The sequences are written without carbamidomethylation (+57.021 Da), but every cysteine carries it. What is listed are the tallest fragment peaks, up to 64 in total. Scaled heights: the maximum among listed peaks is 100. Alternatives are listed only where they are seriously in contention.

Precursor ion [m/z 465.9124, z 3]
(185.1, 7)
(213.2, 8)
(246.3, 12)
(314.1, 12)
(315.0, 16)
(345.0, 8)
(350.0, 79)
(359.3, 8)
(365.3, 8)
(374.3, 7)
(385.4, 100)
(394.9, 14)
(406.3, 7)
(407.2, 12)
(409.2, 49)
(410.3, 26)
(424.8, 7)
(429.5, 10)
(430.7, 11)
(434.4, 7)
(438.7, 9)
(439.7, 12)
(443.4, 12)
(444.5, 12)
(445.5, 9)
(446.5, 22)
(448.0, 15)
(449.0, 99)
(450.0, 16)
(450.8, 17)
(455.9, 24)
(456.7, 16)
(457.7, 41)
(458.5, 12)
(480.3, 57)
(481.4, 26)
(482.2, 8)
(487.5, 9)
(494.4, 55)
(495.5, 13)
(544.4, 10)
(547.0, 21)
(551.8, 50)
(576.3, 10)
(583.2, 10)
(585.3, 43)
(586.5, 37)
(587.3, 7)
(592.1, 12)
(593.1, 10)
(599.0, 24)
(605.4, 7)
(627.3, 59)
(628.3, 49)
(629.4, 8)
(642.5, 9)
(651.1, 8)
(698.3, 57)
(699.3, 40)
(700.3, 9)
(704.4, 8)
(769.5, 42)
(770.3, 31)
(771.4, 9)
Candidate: AQAGDAAIAFAYAR (near certain, 99%)
Modified residues: none
Elemental formula: C62H94N18O19
Monoisotopic mass: 1394.6943 Da
Error: +15.1 ppm
Explained intensity: 41%
Observed mass: 1394.715 Da
Residues the ladder does not order: A1-Q2, A3-A7, A13-R14
Peak labels: y(2) = 246.3, y(3) = 409.2, y(4) = 480.3, y(5) = 627.3, y(7)++ = 406.3, y(12)++ = 599.0, b(7) = 585.3, b(8)++ = 350.0, b(9) = 769.5, b(9)++ = 385.4, b(11)++ = 494.4, b(12)++ = 576.3, y(6) or b(8) = 698.3

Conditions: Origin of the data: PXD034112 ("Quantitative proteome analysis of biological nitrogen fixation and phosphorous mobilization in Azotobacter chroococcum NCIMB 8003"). Experimental condition: organism: Azotobacter chroococcum; strain: NCIMB 8003; material: cells. Enzyme used for proteolysis: trypsin. Recorded with CID fragmentation (instrument: Orbitrap Fusion). Low-resolution MS/MS; allow 0.5 m/z on fragment masses.